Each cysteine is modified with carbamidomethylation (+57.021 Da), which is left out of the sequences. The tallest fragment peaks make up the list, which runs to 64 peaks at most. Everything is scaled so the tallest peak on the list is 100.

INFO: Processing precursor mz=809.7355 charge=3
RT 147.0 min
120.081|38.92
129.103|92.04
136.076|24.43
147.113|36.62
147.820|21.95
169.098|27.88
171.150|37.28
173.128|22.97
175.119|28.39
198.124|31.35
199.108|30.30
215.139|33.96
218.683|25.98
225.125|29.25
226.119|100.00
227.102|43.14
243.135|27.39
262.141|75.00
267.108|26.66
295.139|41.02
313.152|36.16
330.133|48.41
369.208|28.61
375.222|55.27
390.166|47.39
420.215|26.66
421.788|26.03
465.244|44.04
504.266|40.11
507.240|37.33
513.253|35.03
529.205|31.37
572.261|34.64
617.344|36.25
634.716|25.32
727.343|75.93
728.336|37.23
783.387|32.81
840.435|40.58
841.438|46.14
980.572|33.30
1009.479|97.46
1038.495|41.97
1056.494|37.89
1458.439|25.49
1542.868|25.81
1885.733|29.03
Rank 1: VVEHFDLSEPQSIDDVLEIDK
Probability: 90%
Modified residues: none; Chemical formula: C107H167N25O39; Monoisotopic mass: 2426.1853 Da; Share of listed intensity explained: 41%; Source protein: 1-deoxy-D-xylulose 5-phosphate reductoisomerase (dxr, B4F2C9); Position in protein: 363-383; Observed mass: 2426.185 Da; Order not shown by the fragments: V1-H4, F5-D6, S8-E9, P10-V16
Explained peaks: immonium F at 120.081, y1-H2O at 129.103, y1 at 147.113, a2 at 171.150, y2 at 262.141, int PQS-H2O at 295.139, int PQS at 313.152, y3 at 375.222, b4 at 465.244, y4 at 504.266, int EHFD at 529.205, y5 at 617.344, b6 at 727.343, b7 at 840.435, b9-H2O at 1038.495, b9 at 1056.494
Likely co-fragmented peptide: TKPATLPTGLVIQVPEYLSTGDK, 3+, precursor 810.12. Ions: y5 at 507.240, y7 at 783.387, b10 at 980.572, y9 at 1009.479

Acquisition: The study's record names Candida albicans and Proteus mirabilis HI4320. Sample details: strain: HI4320; medium: KBM cell culture medium; treatment: none (unconditioned medium); time: 5 h. Proteins were digested with trypsin. Acquired on Q Exactive HF.